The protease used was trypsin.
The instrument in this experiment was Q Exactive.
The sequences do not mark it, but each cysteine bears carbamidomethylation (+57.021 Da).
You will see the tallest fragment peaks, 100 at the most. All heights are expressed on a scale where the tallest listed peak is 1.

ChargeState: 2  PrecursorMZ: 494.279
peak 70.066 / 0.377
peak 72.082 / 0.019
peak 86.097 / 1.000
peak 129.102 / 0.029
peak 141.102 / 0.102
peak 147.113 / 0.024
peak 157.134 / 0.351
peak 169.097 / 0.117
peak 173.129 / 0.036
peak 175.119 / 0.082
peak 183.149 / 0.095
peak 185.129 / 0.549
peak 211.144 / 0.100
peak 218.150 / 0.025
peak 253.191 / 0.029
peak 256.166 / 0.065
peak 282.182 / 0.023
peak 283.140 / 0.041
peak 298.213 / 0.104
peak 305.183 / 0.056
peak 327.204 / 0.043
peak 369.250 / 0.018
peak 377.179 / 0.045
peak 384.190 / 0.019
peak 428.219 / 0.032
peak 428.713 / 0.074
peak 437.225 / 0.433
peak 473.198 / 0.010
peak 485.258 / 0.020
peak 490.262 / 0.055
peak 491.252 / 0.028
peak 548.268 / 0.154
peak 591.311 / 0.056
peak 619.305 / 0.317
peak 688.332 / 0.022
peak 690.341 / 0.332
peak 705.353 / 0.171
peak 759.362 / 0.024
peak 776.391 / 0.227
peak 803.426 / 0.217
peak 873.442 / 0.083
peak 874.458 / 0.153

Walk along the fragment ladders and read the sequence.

The neutral mass calculated from the precursor m/z 494.279 and charge 2+ is 986.543 Da.

In the y series, reading runs from the C-terminus and begins at water plus a proton (19.018):
y1 147.113: +128.095 = K
y2 218.150: +71.037 = A
y3 305.183: +87.033 = S
y 548.268: +243.085 = a gap consistent with D + Q, or E + N, or G + W
y 619.305: +71.037 = A
y 690.341: +71.036 = A
y 803.426: +113.085 = L/I
y 874.458: +71.032 = A
Beyond the last y ion, up to the whole peptide (MH+): 113.09 = L/I

b ladder, read from the N-terminal end, beginning with a proton (1.007):
b2 185.129: +184.122 = a gap consistent with A + L/I
b3 298.213: +113.084 = L/I
b4 369.250: +71.037 = A

Sequence with mass gaps: LALAA[243.085 Da]SAK. Any L could be I.

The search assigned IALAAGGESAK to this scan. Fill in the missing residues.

243.085 = GGE (calculated 243.086)
The peptide's calculated mass is 986.540 Da.

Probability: 99%
Assignments:
- 86.097: imm L/I
- 129.102: y1-H2O
- 147.113: y1
- 157.134: a2
- 185.129: b2
- 218.150: y2
- 256.166: int. ALA
- 298.213: b3
- 305.183: y3
- 327.204: int. ALAA
- 369.250: b4
- 548.268: y6
- 619.305: y7
- 690.341: y8
- 803.426: y9
- 874.458: y10